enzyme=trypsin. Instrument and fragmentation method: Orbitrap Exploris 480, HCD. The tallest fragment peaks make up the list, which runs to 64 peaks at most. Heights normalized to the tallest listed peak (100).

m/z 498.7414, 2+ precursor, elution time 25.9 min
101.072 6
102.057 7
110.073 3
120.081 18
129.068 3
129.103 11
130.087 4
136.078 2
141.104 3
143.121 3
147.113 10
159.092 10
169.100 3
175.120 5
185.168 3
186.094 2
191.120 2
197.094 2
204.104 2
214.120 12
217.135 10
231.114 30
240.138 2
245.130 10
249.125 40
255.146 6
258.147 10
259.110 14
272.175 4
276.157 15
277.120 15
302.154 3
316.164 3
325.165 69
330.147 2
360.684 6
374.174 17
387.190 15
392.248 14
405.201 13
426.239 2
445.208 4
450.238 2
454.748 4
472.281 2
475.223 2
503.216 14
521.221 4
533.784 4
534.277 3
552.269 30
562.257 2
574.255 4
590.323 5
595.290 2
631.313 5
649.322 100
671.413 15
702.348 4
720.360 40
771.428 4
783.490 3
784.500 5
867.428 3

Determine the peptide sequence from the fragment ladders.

Precursor neutral mass is 995.468 Da (m/z 498.7414, charge state 2+).

The y series goes from the C-terminus, and its starting value is water plus a proton (19.018):
y1 147.113: +128.095 = K
y2 276.157: +129.044 = E
y3 405.201: +129.044 = E
y4 552.269: +147.068 = F
y5 649.322: +97.053 = P
y6 720.360: +71.038 = A
y7 867.428: +147.068 = F
Gap between the last y ion and the whole peptide (MH+): 129.05 = E

Starting from a proton (1.007), the b series reads from the N-terminus:
b2 277.120: +276.113 = a mass that would fit E + F
b4 445.208: +168.088 = a mass that would fit A + P

Assigned peptide EFAPFEEK, theoretical mass 995.460 Da.

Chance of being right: 0.99
Fragment assignments: [(102.057, "a1"), (120.081, "imm(F)"), (129.103, "y1-H2O"), (130.087, "y1-NH3"), (147.113, "y1"), (217.135, "PF-CO internal"), (245.130, "PF internal"), (249.125, "a2"), (258.147, "y2-H2O"), (259.110, "b2-H2O"), (276.157, "y2"), (277.120, "b2"), (325.165, "y5 2+"), (330.147, "b3-H2O"), (360.684, "y6 2+"), (374.174, "PFE internal"), (387.190, "y3-H2O"), (405.201, "y3"), (445.208, "b4"), (503.216, "PFEE internal"), (552.269, "y4"), (631.313, "y5-H2O"), (649.322, "y5"), (702.348, "y6-H2O"), (720.360, "y6"), (867.428, "y7")]